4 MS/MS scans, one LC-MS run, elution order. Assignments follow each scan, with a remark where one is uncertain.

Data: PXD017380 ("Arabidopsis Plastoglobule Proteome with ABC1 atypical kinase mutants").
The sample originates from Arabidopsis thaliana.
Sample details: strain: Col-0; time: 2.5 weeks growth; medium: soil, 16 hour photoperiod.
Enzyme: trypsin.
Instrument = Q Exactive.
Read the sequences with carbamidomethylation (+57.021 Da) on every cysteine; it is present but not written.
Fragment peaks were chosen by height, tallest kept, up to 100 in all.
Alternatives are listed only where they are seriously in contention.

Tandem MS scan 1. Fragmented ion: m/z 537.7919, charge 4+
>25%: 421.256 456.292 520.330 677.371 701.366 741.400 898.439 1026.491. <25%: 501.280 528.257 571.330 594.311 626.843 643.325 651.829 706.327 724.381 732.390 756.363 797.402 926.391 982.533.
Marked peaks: 456.292: y4 | 677.371: y12 2+ | 741.400: y14 2+ | 520.330: b5 | 421.256: b4 | 724.381: b7 | 732.390: y14-H2O 2+ | 626.843: y11 2+ | 571.330: y5 | 982.533: y9
ID: AHVIVM(ox)GATNRPNSIDPALR
ID confidence: strong, 90%
Runners-up: none close
Precursor error: +5.4 ppm

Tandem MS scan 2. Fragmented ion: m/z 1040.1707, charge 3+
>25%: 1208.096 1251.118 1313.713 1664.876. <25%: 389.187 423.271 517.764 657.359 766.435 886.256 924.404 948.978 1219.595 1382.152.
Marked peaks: 1313.713: y11 | 1251.118: y22 2+ | 1664.876: y14 | 657.359: y11 2+ | 948.978: y16 2+ | 766.435: y6
ID: ATIANM(ox)SPEYGATMGFFPVDHVTLEYLK
ID confidence: weak, 60%
Runners-up: anything else (weak, 40%)

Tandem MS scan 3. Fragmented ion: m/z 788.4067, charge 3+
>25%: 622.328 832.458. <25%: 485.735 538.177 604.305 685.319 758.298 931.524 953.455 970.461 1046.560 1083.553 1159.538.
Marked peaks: 622.328: y6 | 832.458: y8 | 1046.560: y10 | 970.461: b9 | 931.524: y9 | 1083.553: b10 | 604.305: y6-H2O | 953.455: b9-NH3
ID: WVDGDVVQALAYDVPIPGYGTK
ID confidence: strong, 90%
Runners-up: none close
Precursor error: +5.8 ppm

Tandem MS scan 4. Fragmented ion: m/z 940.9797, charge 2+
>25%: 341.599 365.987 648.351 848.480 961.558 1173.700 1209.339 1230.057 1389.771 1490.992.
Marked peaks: 961.558: y8 | 1389.771: y12 | 1173.700: y10 | 848.480: y7 | 648.351: y5
ID: DGM(ox)TATDLVLTVTQMLR
ID confidence: strong, 90%
Runners-up: none close
Precursor error: +3.5 ppm